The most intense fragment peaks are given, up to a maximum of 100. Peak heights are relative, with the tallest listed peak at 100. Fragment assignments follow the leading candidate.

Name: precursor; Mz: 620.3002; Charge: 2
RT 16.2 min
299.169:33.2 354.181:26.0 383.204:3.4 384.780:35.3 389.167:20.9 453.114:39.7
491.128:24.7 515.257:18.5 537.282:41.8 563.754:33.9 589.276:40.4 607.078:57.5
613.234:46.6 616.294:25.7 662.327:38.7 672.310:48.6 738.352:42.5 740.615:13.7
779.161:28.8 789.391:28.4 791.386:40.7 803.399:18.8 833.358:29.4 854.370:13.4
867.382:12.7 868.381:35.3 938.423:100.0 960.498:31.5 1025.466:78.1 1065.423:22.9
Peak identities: 537.282 = y4+; 738.352 = y6+; 867.382 = y7+; 938.423 = y8+; 1025.466 = y9+; 563.754 = y10++; 616.294 = b6+; 389.167 = internal-TSAE
Peptide: LTSAENSNFTR
How sure: 0.99
Other possibilities: none
Modified residues: none
Molecular formula: C51H82N16O20
Theoretical neutral mass: 1238.5891 Da
Precursor error: -2.6 ppm
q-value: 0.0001
Measured neutral mass: 1238.586 Da

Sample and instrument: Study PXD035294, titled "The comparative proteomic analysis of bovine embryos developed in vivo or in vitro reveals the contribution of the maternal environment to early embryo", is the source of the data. Sample organism: Bos taurus. Conditions of this sample: material: pool of 4 embryos; time: 8-12 cell stage. Proteins were subjected to digestion with trypsin. Run on timsTOF.